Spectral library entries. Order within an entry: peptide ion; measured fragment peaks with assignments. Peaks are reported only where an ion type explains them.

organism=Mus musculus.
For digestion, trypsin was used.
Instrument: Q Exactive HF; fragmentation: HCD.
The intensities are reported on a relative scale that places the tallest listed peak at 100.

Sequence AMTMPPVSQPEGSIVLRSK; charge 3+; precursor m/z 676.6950
- 101.071 / 4 immonium Q
- 104.053 / 5 immonium M
- 129.102 / 20 y1-H2O
- 130.086 / 12 y1-NH3
- 147.113 / 18 y1
- 175.090 / 13 a2
- 201.123 / 4 int(SI)
- 203.085 / 13 b2
- 205.101 / 4 int(MT-CO)
- 233.095 / 5 int(MT)
- 286.121 / 17 b3-H2O
- 294.182 / 5 int(PPV)
- 304.132 / 25 b3
- 417.165 / 4 b4-H2O
- 509.271 / 6 int(PPVSQ)
- 543.319 / 5 y10 2+
- 602.395 / 4 y5
- 748.925 / 13 y14 2+
- 788.943 / 7 y15-NH3 2+
- 797.451 / 100 y15 2+
- 970.007 / 9 y18-H2O 2+
- 1085.628 / 14 y10
P(correct): 99%

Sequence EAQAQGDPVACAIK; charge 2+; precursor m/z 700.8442
- 101.071 / 65 immonium Q
- 129.102 / 48 y1-H2O
- 130.086 / 27 y1-NH3
- 147.113 / 51 y1
- 172.108 / 9 int(AQ-CO)
- 173.092 / 19 a2
- 183.076 / 31 b2-H2O
- 200.103 / 39 int(AQ)
- 201.088 / 10 b2
- 260.197 / 11 y2
- 311.135 / 100 b3-H2O
- 329.145 / 39 b3
- 382.170 / 23 b4-H2O
- 400.181 / 14 b4
- 434.239 / 10 y4
- 442.213 / 15 int(PVACA)
- 505.278 / 23 y5
- 555.295 / 9 int(PVACAI)
- 591.799 / 23 y12-H2O 2+
- 636.322 / 8 y13 2+
- 816.420 / 19 y8
- 855.451 / 24 y9-H2O
- 873.449 / 83 y9
- 983.483 / 8 y10-H2O
- 984.486 / 34 y10-NH3
- 1001.509 / 26 y10
- 1072.548 / 49 y11
P(correct): 99%

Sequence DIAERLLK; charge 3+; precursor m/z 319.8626
- 102.055 / 3 immonium E
- 129.102 / 42 y1-H2O
- 130.086 / 40 y1-NH3
- 147.113 / 46 y1
- 187.144 / 3 y3 2+
- 201.123 / 100 a2
- 229.118 / 5 b2
- 260.197 / 6 y2
- 265.196 / 2 y4 2+
- 329.716 / 6 y5 2+
- 357.188 / 20 int(AER)
- 365.234 / 44 y6 2+
- 373.280 / 2 y3
- 512.316 / 2 int(ERLL)
- 529.378 / 5 y4
- 640.411 / 3 y5-H2O
- 658.421 / 7 y5
- 729.458 / 3 y6
P(correct): 99%

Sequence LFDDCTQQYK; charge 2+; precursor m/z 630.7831
- 101.071 / 4 immonium Q
- 120.081 / 100 immonium F
- 129.102 / 18 y1-H2O
- 130.086 / 11 y1-NH3
- 136.076 / 10 immonium Y
- 147.113 / 18 y1
- 230.113 / 5 int(TQ)
- 233.165 / 91 a2
- 235.106 / 6 int(FD-CO)
- 257.124 / 4 int(QQ)
- 261.160 / 17 b2
- 263.103 / 7 int(FD)
- 310.176 / 12 y2
- 334.069 / 5 int(DDC)
- 358.169 / 3 int(TQQ)
- 376.187 / 4 b3
- 378.130 / 3 int(FDD)
- 420.227 / 7 y3-H2O
- 421.210 / 10 y3-NH3
- 438.235 / 11 y3
- 549.270 / 6 y4-NH3
- 566.293 / 6 y4
- 667.338 / 9 y5
- 770.348 / 18 y6
- 885.377 / 21 y7
- 983.376 / 7 y8-NH3
- 1000.404 / 76 y8
- 1147.469 / 21 y9
P(correct): 99%

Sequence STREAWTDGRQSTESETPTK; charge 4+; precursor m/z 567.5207
- 102.055 / 71 immonium E
- 129.102 / 65 y1-H2O
- 130.087 / 43 y1-NH3
- 147.113 / 81 y1
- 159.092 / 90 immonium W
- 248.161 / 18 y2
- 345.214 / 100 y3
- 407.699 / 19 b7-H2O 2+
- 446.261 / 62 y4
- 474.226 / 21 b4
- 545.268 / 100 b5
- 580.777 / 30 b10 2+
- 644.800 / 18 b11 2+
- 660.821 / 54 y12 2+
- 662.342 / 63 y6
- 703.348 / 39 a6
- 709.333 / 17 y13-H2O 2+
- 709.833 / 25 y13-NH3 2+
- 718.337 / 84 y13 2+
- 729.838 / 38 b13-H2O 2+
- 731.344 / 45 b6
- 759.845 / 24 y14-H2O 2+
- 768.856 / 88 y14 2+
- 791.378 / 38 y7
- 803.359 / 30 b14 2+
P(correct): 99%

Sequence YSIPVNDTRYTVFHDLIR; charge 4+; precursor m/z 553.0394
- 110.072 / 26 immonium H
- 120.081 / 61 immonium F
- 136.076 / 100 immonium Y
- 169.134 / 71 int(PV-CO)
- 175.119 / 13 y1
- 183.149 / 24 int(IP-CO)
- 197.128 / 21 int(PV)
- 211.144 / 17 int(IP)
- 223.107 / 36 a2
- 229.118 / 7 int(DL)
- 233.093 / 13 b2-H2O
- 251.102 / 35 b2
- 327.191 / 15 y5 2+
- 346.177 / 9 b3-H2O
- 400.723 / 10 y6 2+
- 401.285 / 23 y3
- 426.196 / 12 int(PVND)
- 462.247 / 10 y15 4+
- 462.495 / 10 y15 4+ 13C
- 516.317 / 19 y4
- 550.618 / 10 y13 3+
- 583.635 / 8 y14 3+
- 615.991 / 97 y15 3+
- 653.367 / 19 y5
- 710.888 / 60 y11 2+
- 768.396 / 11 y12 2+
- 800.435 / 16 y6
- 816.906 / 12 y13-NH3 2+
- 825.423 / 87 y13 2+
- 874.959 / 53 y14 2+
- 923.486 / 34 y15 2+
- 1046.529 / 9 b9
P(correct): 99%